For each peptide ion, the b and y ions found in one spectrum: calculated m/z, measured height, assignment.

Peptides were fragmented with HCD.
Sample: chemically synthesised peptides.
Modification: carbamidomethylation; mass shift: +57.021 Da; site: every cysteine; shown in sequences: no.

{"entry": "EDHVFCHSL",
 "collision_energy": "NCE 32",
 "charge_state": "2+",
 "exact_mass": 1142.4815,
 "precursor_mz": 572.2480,
 "peak_mz": [110.071, 132.102, 219.134, 245.077, 356.193, 382.136, 450.213, 463.185, 481.204, 506.701, 507.727, 516.224, 628.273, 663.292, 762.360, 788.303, 899.419, 925.362, 1012.394],
 "int": [100, 8, 32, 3, 40, 73, 47, 55, 27, 40, 11, 26, 14, 41, 26, 23, 4, 4, 2],
 "label": ["Imm-H", "y1", "y2", "b2", "y3", "b3", "y7^2", "b7^2", "b4", "b8^2", "y8^2", "y4", "b5", "y5", "y6", "b6", "y7", "b7", "b8"]}

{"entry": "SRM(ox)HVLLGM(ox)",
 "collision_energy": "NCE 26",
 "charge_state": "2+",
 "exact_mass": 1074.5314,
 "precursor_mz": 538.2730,
 "peak_mz": [166.053, 223.075, 244.140, 314.155, 336.159, 370.697, 391.176, 427.239, 449.243, 455.750, 528.235, 548.311, 627.303, 685.370, 740.387, 853.471, 910.493],
 "int": [88, 100, 3, 19, 64, 62, 3, 79, 41, 47, 22, 10, 62, 2, 72, 72, 34],
 "label": ["y1", "y2", "b2", "b5^2", "y3", "b6^2", "b3", "b7^2", "y4", "b8^2", "b4", "y5", "b5", "y6", "b6", "b7", "b8"]}

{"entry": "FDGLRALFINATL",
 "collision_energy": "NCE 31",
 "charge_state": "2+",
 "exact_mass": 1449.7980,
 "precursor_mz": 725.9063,
 "peak_mz": [132.102, 233.150, 263.103, 304.187, 320.124, 387.219, 418.230, 460.753, 517.295, 574.317, 589.309, 609.835, 660.359, 773.430, 920.499, 1033.583, 1147.626, 1188.710, 1218.663, 1319.711],
 "int": [25, 100, 13, 10, 7, 6, 7, 17, 12, 37, 9, 44, 23, 55, 97, 94, 53, 4, 59, 5],
 "label": ["y1", "y2", "b2", "y3", "b3", "b7^2", "y4", "b8^2", "b9^2", "b10^2", "b5", "b11^2", "b12^2", "b7", "b8", "b9", "b10", "y11", "b11", "b12"]}

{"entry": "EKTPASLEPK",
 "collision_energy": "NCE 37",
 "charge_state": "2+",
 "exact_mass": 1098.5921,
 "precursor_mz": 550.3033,
 "peak_mz": [147.113, 244.166, 258.145, 359.193, 371.211, 373.208, 421.735, 486.292, 573.324, 644.361, 741.414, 842.462],
 "int": [12, 100, 45, 35, 21, 10, 2, 5, 18, 15, 87, 27],
 "label": ["y1", "y2", "b2", "b3", "y7^2", "y3", "y8^2", "y4", "y5", "y6", "y7", "y8"]}

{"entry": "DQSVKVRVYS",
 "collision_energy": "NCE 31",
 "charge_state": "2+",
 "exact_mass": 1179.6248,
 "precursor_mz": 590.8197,
 "peak_mz": [106.050, 244.093, 269.113, 331.125, 376.227, 407.233, 425.761, 430.193, 456.767, 469.277, 533.306, 538.298, 623.351, 657.357, 751.446, 850.515, 912.526, 937.547],
 "int": [11, 89, 14, 43, 11, 21, 7, 4, 18, 61, 68, 43, 57, 11, 100, 43, 7, 93],
 "label": ["y1", "b2", "y2", "b3", "y6^2", "b7^2", "y7^2", "b4", "b8^2", "y8^2", "y9^2", "b9^2", "y5", "b6", "y6", "y7", "b8", "y8"]}

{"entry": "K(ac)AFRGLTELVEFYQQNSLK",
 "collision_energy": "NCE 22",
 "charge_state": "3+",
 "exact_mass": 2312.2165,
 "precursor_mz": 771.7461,
 "peak_mz": [147.113, 260.197, 347.229, 440.730, 461.272, 473.261, 514.264, 529.803, 578.785, 579.338, 589.330, 628.320, 643.859, 715.425, 717.389, 798.925, 862.954, 880.452, 926.983, 945.515, 984.005, 1027.521, 1058.599, 1084.063, 1156.563, 1255.632, 1286.710, 1433.779],
 "int": [13, 6, 12, 8, 19, 52, 15, 87, 14, 66, 29, 10, 100, 5, 76, 13, 9, 61, 10, 29, 7, 62, 37, 2, 61, 14, 16, 7],
 "label": ["y1", "y2", "y3", "y7^2", "y4", "b8^2", "y8^2", "b9^2", "y9^2", "b10^2", "y5", "y10^2", "b11^2", "b6", "y6", "b13^2", "b14^2", "y7", "b15^2", "b8", "b16^2", "y8", "b9", "b18^2", "y9", "y10", "b11", "b12"]}

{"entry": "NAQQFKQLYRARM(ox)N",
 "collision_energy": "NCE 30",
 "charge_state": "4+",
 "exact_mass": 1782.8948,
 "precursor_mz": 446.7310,
 "peak_mz": [133.061, 186.087, 276.138, 280.096, 314.146, 399.217, 413.703, 448.240, 470.245, 490.926, 502.276, 533.612, 534.274, 557.291, 561.291, 598.322, 663.336, 671.856, 735.885],
 "int": [35, 14, 5, 36, 5, 17, 32, 19, 59, 21, 40, 44, 100, 43, 33, 21, 8, 32, 27],
 "label": ["y1", "b2", "y6^3", "y2", "b3", "y9^3", "y6^2", "y10^3", "y7^2", "y11^3", "b12^3", "y12^3", "y8^2", "y13^3", "b9^2", "y9^2", "y5", "y10^2", "y11^2"]}

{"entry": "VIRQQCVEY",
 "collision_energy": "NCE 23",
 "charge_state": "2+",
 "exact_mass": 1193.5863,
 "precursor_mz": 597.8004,
 "peak_mz": [182.081, 213.160, 311.124, 369.261, 393.208, 410.192, 442.742, 497.319, 507.263, 570.223, 625.378, 698.281, 785.409, 826.340, 884.477, 982.441, 1013.520, 1095.525],
 "int": [34, 8, 27, 8, 34, 6, 33, 5, 96, 7, 21, 2, 31, 2, 100, 21, 51, 1],
 "label": ["y1", "b2", "y2", "b3", "b6^2", "y3", "b7^2", "b4", "b8^2", "y4", "b5", "y5", "b6", "y6", "b7", "y7", "b8", "y8"]}

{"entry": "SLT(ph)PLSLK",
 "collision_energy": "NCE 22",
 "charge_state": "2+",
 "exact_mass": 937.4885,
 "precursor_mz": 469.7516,
 "peak_mz": [147.113, 201.123, 260.197, 279.186, 347.229, 369.694, 382.137, 426.236, 460.313, 557.366, 592.274, 738.380, 851.464],
 "int": [7, 64, 5, 2, 14, 2, 37, 17, 4, 88, 2, 100, 2],
 "label": ["y1", "b2", "y2", "y5^2", "y3", "y6^2", "b3", "y7^2", "y4", "y5", "b5", "y6", "y7"]}

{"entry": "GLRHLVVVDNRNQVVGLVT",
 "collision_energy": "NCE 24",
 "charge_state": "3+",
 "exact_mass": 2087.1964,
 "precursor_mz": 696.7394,
 "peak_mz": [120.066, 171.113, 219.134, 338.716, 388.250, 389.239, 437.785, 488.308, 630.370, 676.425, 687.392, 751.421, 800.955, 850.489, 879.000, 881.502, 935.542, 985.076, 985.579, 989.589],
 "int": [7, 2, 16, 2, 3, 2, 2, 2, 1, 1, 1, 12, 23, 27, 84, 2, 100, 12, 12, 3],
 "label": ["y1", "b2", "y2", "b6^2", "b7^2", "y4", "b8^2", "y5", "b11^2", "b6", "b12^2", "b13^2", "b14^2", "b15^2", "b16^2", "y16^2", "b17^2", "b18^2", "y9", "b9"]}